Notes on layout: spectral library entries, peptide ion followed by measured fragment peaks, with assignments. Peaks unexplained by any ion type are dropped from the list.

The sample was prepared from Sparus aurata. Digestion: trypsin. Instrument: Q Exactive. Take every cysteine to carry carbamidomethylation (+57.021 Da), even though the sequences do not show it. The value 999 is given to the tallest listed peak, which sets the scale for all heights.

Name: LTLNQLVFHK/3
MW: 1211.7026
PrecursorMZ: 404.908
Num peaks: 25
84.045 90 Q-NH3 immonium
84.081 91 K-NH3 immonium
86.097 999 L/I immonium
87.055 46 N immonium
101.071 67 Q immonium
110.071 153 H immonium
120.080 172 F immonium
129.102 119 y(1)-H2O+
130.086 58 y(1)-NH3+
147.112 102 y(1)+
187.143 342 a(2)+
197.127 49 b(2)-H2O+
200.138 140 LN-CO internal
215.138 100 b(2)+
228.133 40 LN internal
243.107 50 NQ internal
266.160 61 y(2)-H2O+
284.170 122 y(2)+
285.133 92 FH internal
356.191 40 LNQ internal
384.201 37 VFH internal
431.238 107 y(3)+
530.306 98 y(4)+
643.389 55 y(5)+
885.489 65 y(7)+
ID confidence: 99%